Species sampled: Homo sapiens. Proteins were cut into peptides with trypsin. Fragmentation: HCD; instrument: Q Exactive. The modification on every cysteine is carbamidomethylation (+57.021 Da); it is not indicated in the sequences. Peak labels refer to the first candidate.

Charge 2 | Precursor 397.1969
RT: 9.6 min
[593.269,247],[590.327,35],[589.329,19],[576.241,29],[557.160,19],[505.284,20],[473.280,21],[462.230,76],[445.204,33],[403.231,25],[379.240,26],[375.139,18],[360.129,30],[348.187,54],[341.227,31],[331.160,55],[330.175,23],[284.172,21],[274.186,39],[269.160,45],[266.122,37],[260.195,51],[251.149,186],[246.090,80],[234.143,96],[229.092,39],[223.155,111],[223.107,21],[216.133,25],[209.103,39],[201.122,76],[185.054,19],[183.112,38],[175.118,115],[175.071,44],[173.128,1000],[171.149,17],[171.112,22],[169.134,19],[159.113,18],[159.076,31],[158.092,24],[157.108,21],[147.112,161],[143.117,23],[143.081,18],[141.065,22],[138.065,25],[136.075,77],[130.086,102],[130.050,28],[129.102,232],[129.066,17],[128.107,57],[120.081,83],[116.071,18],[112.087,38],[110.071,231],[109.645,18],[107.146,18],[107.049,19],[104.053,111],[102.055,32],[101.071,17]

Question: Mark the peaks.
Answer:
- 147.11: y1 +K
- 234.14: y2 +S
- 348.19: y3 +N
- 462.23: y4 +N
- 593.27: y5 +M
- 201.12: b2 +SL
- 129.10: y1-18
- 130.09: y1-17
- 216.13: y2-18
- 330.18: y3-18
- 331.16: y3-17
- 445.20: y4-17
- 223.11: y4-17(2+)
- 576.24: y5-17
- 183.11: b2-18
- 173.13: a2
- 229.09: int(NN)
- 246.09: int(MN)
- 360.13: int(MNN)
- 104.05: Imm-M

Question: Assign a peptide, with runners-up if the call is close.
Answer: SLMNNSK (0.99)

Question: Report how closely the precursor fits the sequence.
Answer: The deviation from the calculated m/z of 397.1973 is -0.9 ppm.

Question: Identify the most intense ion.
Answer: That's a2 at m/z 173.128, in other words the first 2 residues (SL), charge 1+, minus CO.

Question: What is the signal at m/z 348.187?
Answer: The signal at m/z 348.187 corresponds to y3, namely the last 3 residues (NSK), charge 1+.

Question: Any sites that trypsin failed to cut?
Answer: There are none.